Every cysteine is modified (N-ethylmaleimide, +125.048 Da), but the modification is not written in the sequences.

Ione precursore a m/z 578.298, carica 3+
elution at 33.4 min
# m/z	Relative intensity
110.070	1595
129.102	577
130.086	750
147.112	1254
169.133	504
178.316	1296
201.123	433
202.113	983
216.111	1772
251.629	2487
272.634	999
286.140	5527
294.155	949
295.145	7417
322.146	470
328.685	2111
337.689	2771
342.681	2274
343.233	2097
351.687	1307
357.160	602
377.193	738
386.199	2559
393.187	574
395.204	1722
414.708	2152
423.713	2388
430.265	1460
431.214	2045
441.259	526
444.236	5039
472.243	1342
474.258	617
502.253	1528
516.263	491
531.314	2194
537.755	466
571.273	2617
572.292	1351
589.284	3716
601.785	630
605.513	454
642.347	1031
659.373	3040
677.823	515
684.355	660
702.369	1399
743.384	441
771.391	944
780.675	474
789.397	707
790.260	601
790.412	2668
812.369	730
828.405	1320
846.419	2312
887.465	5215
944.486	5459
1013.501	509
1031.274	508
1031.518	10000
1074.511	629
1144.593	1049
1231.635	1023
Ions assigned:
y10: 1031.518
b6++: 295.145
b6-H2O++: 286.140
y9: 944.486
y8: 887.465
y8++: 444.236
b6: 589.284
y6: 659.373
y7: 790.412
b6-H2O: 571.273
b8-H2O++: 386.199
b5++: 251.629
b9++: 423.713
b9: 846.419
b7-H2O++: 342.681
y5: 531.314
b9-H2O++: 414.708
y3: 343.233
b4: 431.214
b4++: 216.111
b8++: 395.204
immonium H: 110.070
b5: 502.253
y4: 430.265
b7: 702.369
parent-H2O+++: 572.292
b10++: 472.243
b9-H2O: 828.405
b7++: 351.687
y1: 147.112
y11: 1144.593
y6-NH3: 642.347
y12: 1231.635
b3: 294.155
b8-H2O: 771.391
y1-NH3: 130.086
b8: 789.397
b7-H2O: 684.355
b12++: 601.785
b11: 1074.511
a5: 474.258
internal PMQ: 357.160
y1-H2O: 129.102
y10-H2O: 1013.501
y10++: 516.263
b11++: 537.755
internal SI: 201.123
Peptide call: HGVHASISGPMQTSPVK
Estimated probability: 99%
Mods: none; Calculated monoisotopic mass: 1731.8726 Da; Backbone bonds with an ion: 13 of 16; Observed mass: 1731.872 Da; Residues the ladder does not order: H1-V3, P15-V16

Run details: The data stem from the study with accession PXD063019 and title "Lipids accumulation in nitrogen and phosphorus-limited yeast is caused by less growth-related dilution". The study covers Yarrowia lipolytica and Rhodotorula toruloides. Sample conditions: strain: IFO0880; material: cells; method: label-free data-dependent acquisition, Orbitrap Fusion Lumos. Protease used: trypsin. Precursor fragmentation: HCD.